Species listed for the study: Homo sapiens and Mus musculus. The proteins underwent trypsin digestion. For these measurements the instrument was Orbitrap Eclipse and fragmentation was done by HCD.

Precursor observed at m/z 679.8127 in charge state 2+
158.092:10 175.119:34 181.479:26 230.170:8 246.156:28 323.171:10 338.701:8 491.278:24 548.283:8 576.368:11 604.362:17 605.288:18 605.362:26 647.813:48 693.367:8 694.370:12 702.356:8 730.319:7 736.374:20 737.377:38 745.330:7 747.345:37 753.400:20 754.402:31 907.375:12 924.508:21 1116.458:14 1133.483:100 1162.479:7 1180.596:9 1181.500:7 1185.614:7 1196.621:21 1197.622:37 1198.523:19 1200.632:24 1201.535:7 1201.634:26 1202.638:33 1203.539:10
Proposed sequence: (tmtpro)-M(ox)C(cam)PGMSEAR (confidence 99%)
Modified residues: a TMTpro tag on the N-terminus, oxidation on M1 and carbamidomethylation on C2
Molecular formula: C47[13C]7H92N14[15N]2O18S3
Theoretical neutral mass: 1357.6113 Da
Precursor mass error: -0.3 ppm
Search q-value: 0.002
Protein match: Mas-related G-protein coupled receptor member F (Mrgprf, Q8VCJ6)
Protein positions: 17-25
Protein's organism: Mus musculus
Precursor neutral mass: 1357.611 Da
Fragment matches:
ion	m/z
y_1-NH3	158.092
y_1	175.119
y_2	246.156
b_2-CH4SO	548.283
parent-CH4SO++	647.813
b_4-CH4SO	702.356
y_7-NH3	730.319
y_7	747.345
y_8	907.375